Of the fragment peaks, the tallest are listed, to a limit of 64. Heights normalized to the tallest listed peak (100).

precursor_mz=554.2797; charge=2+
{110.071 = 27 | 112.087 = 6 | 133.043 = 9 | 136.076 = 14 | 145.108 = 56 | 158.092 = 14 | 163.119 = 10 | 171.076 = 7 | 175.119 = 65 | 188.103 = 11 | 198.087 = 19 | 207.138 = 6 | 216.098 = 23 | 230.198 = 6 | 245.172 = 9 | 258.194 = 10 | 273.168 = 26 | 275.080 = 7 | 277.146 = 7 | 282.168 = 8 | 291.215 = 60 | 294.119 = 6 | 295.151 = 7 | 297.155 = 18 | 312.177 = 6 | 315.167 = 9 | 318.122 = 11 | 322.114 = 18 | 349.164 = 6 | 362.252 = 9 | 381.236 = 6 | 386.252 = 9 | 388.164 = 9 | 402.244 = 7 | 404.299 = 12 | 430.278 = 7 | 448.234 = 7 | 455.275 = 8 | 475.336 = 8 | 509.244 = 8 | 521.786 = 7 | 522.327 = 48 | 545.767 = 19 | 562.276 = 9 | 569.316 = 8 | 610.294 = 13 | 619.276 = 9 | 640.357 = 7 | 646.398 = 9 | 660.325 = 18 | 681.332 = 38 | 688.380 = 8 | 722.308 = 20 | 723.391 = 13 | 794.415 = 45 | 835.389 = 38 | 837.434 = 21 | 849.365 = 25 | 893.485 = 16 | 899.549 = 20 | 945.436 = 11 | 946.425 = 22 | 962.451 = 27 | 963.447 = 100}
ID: [iTRAQ4plex]-QLC[Carbamidomethyl]NLC[Carbamidomethyl]R
Confidence: 0.99
Alternatives: none
Precursor error: +0.2 ppm
Matched intensity: 29%
Backbone bonds with an ion: 5 of 6
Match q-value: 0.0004
Source protein: Metaxin (Mtx3, D3YTP3)
Location: 225-231
Taxon: Mus musculus
Precursor neutral mass: 1106.545 Da
Stretches of unproven order: L5-C6
Ions assigned: Imm-R-NH3 (112.09), Imm-C(cam) (133.04), cleaved tag (145.11), y1-NH3 (158.09), y1 (175.12), a1 (245.17), b1 (273.17), y2-NH3 (318.12), b2 (386.25), int. LC[Carbamidomethyl]N (388.16), y3 (448.23), prec-NH3++ (545.77), y4 (562.28), b4 (660.33), y5 (722.31), y6 (835.39)

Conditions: organism=Mus musculus. Conditions of this sample: material: sperm; itraq mix: Cmtm4 knockout and wild type. The protease here was trypsin. Mass spectrometer: Q Exactive.